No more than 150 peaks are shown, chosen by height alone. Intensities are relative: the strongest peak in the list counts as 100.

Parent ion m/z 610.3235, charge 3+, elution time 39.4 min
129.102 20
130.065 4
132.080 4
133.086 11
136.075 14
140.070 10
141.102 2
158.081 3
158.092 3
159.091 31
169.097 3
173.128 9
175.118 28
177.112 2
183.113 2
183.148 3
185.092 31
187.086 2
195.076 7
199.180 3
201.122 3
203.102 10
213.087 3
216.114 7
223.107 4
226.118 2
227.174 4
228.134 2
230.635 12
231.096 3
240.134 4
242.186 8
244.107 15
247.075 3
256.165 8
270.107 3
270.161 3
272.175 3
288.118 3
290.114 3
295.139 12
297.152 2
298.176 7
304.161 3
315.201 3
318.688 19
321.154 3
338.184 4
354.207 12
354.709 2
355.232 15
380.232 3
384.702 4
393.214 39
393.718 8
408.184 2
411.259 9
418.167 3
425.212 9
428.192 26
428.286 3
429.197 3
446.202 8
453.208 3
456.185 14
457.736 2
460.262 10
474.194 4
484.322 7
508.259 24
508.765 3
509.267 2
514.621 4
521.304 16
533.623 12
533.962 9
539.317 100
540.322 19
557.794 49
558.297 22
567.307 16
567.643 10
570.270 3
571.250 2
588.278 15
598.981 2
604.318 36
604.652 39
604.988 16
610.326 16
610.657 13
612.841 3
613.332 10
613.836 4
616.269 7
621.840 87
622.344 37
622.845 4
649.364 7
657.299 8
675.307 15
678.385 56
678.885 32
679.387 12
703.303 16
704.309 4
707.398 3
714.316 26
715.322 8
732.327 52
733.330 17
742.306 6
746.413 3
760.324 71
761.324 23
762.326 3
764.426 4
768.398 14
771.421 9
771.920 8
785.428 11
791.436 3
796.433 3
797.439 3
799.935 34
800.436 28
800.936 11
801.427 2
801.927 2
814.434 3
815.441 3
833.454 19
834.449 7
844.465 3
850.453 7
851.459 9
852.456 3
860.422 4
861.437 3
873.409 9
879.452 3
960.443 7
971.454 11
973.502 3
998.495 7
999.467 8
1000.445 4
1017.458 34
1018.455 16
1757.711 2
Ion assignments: y1 175.118; y2 304.161; y3 460.262; y3²⁺ 230.635; y6 785.428; y6²⁺ 393.214; y7²⁺ 457.736; y8²⁺ 508.259; y9²⁺ 557.794; y10²⁺ 621.840; y11²⁺ 678.385; y12²⁺ 771.421; y12³⁺ 514.621; y13²⁺ 799.935; y13³⁺ 533.623; y14²⁺ 850.453; y14³⁺ 567.307; b2 231.096; b3 288.118; b4 474.194; b7 814.434; y1-NH3 158.092; y6-NH3 768.398; y6-NH3²⁺ 384.702; y8-NH3 998.495; y10-H2O²⁺ 612.841; y10-NH3²⁺ 613.332; b2-H2O 213.087; b3-H2O 270.107; b4-H2O 456.185; b7-H2O 796.433; a2 203.102; a4 446.202; precursor-H2O³⁺ 604.318; precursor³⁺ 610.326; imm(W) 159.091; y6²⁺ 13C 393.718; y8²⁺ 13C 508.765; y8²⁺ 13C2 509.267; y13³⁺ 13C 533.962; y9²⁺ 13C 558.297; y14³⁺ 13C 567.643; precursor-H2O³⁺ 13C 604.652; precursor-H2O³⁺ 13C2 604.988; precursor³⁺ 13C 610.657; y10-NH3²⁺ 13C 613.836; y10²⁺ 13C 622.344; y10²⁺ 13C2 622.845; y11²⁺ 13C 678.885; y11²⁺ 13C2 679.387; y12²⁺ 13C 771.920; b7-H2O 13C 797.439; y13²⁺ 13C 800.436; y13²⁺ 13C2 800.936
Peptide: ETGWLKVTEPLDRER (almost certain)
Chemical formula: C80H129N23O26 | Theoretical neutral mass: 1827.9479 Da | Error: +0.4 ppm | Source protein: Cadherin-1 (CDH1, P12830) | Protein positions: 210-224 | Taxon: Homo sapiens | Neutral mass: 1827.949 Da

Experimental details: Sampled organism(s): Homo sapiens. Conditions of this sample: material: urine; method: MStern blot, Q Exactive, 75 min gradient, DDA. The peptides come from proteins digested with trypsin. Acquired with HCD fragmentation.